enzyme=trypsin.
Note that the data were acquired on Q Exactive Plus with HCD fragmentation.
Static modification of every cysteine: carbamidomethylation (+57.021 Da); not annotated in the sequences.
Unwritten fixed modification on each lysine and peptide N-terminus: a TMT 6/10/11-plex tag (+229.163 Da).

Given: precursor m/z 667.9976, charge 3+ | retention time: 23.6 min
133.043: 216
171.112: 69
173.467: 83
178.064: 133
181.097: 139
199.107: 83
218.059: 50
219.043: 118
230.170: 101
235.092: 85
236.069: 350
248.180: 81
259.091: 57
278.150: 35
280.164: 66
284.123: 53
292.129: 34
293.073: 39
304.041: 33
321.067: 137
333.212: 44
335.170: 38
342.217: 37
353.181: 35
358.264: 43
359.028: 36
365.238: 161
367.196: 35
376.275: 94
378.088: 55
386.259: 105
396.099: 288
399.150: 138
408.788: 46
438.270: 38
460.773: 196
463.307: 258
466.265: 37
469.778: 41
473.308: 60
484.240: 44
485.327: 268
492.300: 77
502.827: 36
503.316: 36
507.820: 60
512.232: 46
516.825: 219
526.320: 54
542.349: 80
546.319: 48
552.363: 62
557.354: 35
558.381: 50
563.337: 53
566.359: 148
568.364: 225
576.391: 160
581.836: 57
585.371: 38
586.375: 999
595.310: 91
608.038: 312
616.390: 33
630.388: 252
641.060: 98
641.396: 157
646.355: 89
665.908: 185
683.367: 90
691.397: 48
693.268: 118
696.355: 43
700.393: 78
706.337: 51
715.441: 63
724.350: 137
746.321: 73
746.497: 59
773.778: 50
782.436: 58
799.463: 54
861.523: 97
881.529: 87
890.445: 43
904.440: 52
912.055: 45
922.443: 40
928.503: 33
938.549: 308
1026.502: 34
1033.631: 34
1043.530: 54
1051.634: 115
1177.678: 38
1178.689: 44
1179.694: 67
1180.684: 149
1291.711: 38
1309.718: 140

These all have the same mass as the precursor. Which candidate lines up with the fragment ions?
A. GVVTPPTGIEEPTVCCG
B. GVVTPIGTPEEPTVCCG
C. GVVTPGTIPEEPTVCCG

Select A (GVVTPPTGIEEPTVCCG). How many b and y ions does each candidate match? 11 for A, 9 for B and 9 for C.

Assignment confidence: high
Identified fragments:
ion	m/z
b4+	586.375
y2+	236.069
b8+	938.549
y3+	396.099
b3+	485.327
b4-H2O+	568.364
immonium C(cam)	133.043
b10+	1180.684
b11+	1309.718
y6+	693.268
b9+	1051.634
b2+	386.259
intact tag	230.170
int. PPTGIE	595.310
b7+	881.529
y3-H2O+	378.088
a4+	558.381
y2-H2O+	218.059
a2+	358.264
b11-H2O+	1291.711
int. PPTGI	466.265
int. PPTG	353.181
b9-H2O+	1033.631